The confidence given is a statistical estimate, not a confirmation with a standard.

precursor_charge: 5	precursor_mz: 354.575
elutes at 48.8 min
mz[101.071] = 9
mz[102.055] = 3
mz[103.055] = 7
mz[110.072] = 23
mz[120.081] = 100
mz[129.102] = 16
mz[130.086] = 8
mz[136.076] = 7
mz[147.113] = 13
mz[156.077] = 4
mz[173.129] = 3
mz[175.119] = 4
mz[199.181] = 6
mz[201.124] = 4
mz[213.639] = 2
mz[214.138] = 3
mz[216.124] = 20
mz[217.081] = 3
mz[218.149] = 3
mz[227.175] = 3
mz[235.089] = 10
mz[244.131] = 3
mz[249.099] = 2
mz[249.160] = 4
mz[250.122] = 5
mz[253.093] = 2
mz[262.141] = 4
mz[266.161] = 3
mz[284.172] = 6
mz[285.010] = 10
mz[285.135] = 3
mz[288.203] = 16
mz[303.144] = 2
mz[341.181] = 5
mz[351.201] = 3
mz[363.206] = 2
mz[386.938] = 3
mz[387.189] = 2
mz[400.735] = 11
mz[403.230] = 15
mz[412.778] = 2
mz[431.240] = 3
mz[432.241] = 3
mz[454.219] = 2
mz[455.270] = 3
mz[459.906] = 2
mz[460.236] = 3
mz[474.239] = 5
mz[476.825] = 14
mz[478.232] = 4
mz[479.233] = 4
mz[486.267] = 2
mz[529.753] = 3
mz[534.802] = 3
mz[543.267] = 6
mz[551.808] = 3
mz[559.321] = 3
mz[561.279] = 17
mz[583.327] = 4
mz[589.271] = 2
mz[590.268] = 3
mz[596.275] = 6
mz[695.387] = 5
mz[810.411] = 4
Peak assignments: 147.113 (y1), 284.172 (y2), 431.240 (y3), 216.124 (y3^2+), 534.802 (y9^2+), 459.906 (y12^3+), 129.102 (y1-H2O), 130.086 (y1-NH3), 266.161 (y2-H2O), 102.055 (imm(E)), 110.072 (imm(H)), 120.081 (imm(F)), 460.236 (y12^3+ iso1)
Likeliest peptide: FDEHDGPVRGIDFHK [0.90]
PTMs: none
Elemental formula: C79H113N23O24
Theoretical neutral mass: 1767.8329 Da
Explained intensity: 44%
Source protein: Coatomer subunit alpha (Copa, Q8CIE6)
Position in protein: 47-61
Precursor neutral mass: 1767.839 Da

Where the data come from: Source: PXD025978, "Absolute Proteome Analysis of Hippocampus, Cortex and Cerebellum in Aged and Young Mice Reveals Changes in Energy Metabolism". The sample comes from Mus musculus. Sample details: strain: C57BL/10J; extract: SDS lysate, MED FASP LysC and trypsin digest. Proteins were cut into peptides with trypsin. Recorded with HCD fragmentation (instrument: Q Exactive HF).